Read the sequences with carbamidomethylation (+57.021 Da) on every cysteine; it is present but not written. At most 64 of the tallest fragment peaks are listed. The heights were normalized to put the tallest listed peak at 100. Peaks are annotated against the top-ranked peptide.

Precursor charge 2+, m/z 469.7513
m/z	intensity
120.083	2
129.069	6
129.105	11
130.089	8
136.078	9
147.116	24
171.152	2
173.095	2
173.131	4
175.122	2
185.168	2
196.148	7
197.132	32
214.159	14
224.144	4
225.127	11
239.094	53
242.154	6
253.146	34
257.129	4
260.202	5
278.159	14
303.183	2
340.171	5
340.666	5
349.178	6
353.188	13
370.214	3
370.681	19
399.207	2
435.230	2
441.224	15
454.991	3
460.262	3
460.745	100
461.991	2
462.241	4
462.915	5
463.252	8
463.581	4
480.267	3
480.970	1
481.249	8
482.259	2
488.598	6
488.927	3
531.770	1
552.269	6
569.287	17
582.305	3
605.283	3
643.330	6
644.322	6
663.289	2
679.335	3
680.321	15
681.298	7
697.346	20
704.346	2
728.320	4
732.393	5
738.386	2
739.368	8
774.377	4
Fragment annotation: no ion series assigned
Call: no confident match

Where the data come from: Species of origin: Homo sapiens. Protein digestion was performed with trypsin. Frag. method: HCD.